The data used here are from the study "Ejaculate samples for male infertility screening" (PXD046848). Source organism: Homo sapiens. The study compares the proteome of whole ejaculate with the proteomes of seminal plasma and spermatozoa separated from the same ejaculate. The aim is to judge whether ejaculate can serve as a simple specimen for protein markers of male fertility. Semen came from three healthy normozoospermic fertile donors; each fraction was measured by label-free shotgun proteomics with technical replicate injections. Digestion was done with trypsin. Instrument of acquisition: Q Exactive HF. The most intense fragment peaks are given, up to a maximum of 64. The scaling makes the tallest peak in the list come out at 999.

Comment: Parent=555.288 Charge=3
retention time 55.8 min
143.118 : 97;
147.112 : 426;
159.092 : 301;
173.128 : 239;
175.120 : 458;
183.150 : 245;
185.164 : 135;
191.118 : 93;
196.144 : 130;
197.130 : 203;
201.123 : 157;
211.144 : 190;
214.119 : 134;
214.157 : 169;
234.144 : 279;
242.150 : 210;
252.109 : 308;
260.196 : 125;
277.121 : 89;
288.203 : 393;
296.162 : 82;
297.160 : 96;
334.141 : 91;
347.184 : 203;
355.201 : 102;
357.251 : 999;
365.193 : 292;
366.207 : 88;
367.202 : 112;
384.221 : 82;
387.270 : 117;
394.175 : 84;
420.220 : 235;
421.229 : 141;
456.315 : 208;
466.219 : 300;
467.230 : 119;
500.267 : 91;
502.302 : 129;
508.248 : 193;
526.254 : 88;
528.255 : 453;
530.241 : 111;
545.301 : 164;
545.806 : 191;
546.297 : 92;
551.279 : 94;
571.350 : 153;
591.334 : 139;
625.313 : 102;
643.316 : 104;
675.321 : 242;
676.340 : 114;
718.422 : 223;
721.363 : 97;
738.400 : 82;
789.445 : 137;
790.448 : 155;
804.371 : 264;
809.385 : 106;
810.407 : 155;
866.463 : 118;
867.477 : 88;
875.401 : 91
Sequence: HNLYFEAAFDVPLK [0.99]
Mods: none | Chemical formula: C80H114N18O21 | Calculated mass: 1662.8406 Da | Bonds covered: 12 of 13 | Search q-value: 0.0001 | Taxon: Homo sapiens
Fragment annotation:
* 147.112 = y1+
* 260.196 = y2+
* 357.251 = y3+
* 456.315 = y4+
* 571.350 = y5+
* 718.422 = y6+
* 789.445 = y7+
* 252.109 = b2+
* 365.193 = b3+
* 528.255 = b4+
* 675.321 = b5+
* 804.371 = b6+
* 875.401 = b7+
* 347.184 = b3-H2O+
* 394.175 = b6-NH3++
* 334.141 = int(AFD)